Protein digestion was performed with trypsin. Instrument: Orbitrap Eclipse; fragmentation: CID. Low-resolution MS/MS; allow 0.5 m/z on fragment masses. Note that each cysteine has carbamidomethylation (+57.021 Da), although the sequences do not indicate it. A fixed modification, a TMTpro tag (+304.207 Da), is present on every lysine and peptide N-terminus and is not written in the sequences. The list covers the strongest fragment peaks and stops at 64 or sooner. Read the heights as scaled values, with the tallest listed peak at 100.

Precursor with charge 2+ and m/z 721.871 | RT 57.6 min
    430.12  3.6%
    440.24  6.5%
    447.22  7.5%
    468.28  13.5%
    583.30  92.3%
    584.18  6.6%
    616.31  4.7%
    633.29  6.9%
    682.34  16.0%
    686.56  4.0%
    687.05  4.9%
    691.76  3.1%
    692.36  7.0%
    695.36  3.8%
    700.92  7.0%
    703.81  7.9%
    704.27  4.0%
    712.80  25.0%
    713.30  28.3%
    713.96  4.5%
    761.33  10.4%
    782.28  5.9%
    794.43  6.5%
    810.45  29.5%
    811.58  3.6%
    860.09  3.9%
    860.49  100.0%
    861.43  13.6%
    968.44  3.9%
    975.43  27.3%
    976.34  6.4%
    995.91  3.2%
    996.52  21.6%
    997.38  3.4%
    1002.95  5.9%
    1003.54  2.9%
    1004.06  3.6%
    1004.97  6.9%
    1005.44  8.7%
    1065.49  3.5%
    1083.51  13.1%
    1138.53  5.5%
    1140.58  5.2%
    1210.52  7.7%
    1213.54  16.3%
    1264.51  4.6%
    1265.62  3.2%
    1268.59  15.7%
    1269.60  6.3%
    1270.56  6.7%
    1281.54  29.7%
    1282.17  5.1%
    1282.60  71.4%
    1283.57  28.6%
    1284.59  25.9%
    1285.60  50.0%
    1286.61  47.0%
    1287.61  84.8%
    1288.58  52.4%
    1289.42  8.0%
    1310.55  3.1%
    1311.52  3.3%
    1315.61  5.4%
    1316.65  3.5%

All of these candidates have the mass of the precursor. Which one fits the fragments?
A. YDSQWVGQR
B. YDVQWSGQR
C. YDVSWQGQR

YDVQWSGQR (B). b and y ions matched: 7 for A, 13 for B and 9 for C.

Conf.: confident, 99%
Marked peaks: a1 440.24, y4 447.22, b1 468.28, b2 583.30, b2 13C 584.18, y5-NH3 616.31, y5 633.29, b3 682.34, precursor-H2O++ 712.80, y6 761.33, b4 810.45, b4 13C 811.58, y7 860.49, y7 13C 861.43, y8 975.43, y8 13C 976.34, b5 996.52, b5 13C 997.38, b6-H2O 1065.49, b6 1083.51, b7 1140.58, b8 1268.59, b8 13C 1269.60